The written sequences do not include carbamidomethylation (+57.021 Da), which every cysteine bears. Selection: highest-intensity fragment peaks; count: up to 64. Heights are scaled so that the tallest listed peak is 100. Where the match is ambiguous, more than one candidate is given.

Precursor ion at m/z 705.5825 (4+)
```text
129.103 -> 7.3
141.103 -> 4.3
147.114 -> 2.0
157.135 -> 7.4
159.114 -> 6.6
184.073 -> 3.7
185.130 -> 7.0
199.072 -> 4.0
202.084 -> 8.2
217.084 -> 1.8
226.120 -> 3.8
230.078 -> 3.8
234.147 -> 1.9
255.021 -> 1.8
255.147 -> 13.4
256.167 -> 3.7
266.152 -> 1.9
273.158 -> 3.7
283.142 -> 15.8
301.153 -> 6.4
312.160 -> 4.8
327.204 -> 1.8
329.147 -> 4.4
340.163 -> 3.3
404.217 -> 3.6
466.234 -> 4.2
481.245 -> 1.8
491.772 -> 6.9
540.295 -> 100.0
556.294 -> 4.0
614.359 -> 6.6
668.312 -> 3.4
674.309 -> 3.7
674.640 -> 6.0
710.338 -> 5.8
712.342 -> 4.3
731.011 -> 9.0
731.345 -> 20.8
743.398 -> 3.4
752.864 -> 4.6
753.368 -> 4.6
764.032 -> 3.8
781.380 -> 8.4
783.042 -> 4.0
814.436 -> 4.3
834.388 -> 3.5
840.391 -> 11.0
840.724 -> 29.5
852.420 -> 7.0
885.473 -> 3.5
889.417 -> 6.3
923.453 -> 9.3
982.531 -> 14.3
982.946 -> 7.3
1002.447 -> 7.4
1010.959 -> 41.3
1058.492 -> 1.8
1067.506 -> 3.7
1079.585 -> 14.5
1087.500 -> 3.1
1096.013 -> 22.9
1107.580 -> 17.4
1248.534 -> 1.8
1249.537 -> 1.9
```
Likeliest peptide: GGSVGDGVGIGGESADKKDEENELDQEK (0.90)
Modifications: none; Elemental formula: C113H183N33O51; Monoisotopic mass: 2818.2741 Da; Intensity explained: 47%; Bonds covered: 12 of 27
Fragment annotation: 129.10 (y1-H2O); 147.11 (y1); 184.07 (b3-H2O); 202.08 (b3); 230.08 (int(GDG)); 273.16 (a4); 283.14 (b4-H2O); 301.15 (b4); 327.20 (int(GVGI)); 329.15 (int(VGDG)); 340.16 (b5-H2O); 404.22 (y3); 668.31 (b9-H2O); 674.31 (y18 3+); 674.64 (y18 3+ isotope); 731.01 (y20 3+); 731.35 (y20 3+ isotope); 752.86 (y12 2+); 753.37 (y12 2+ isotope); 764.03 (y21 3+); 783.04 (y22 3+); 840.39 (y24 3+); 840.72 (y24 3+ isotope); 889.42 (y15 2+); 1002.45 (y18-NH3 2+); 1010.96 (y18 2+); 1058.49 (y19-H2O 2+); 1067.51 (y19 2+); 1087.50 (y20-NH3 2+); 1096.01 (y20 2+); 1248.53 (y10); 1249.54 (y10 isotope)

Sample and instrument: organism=Homo sapiens. Dissociation method: HCD.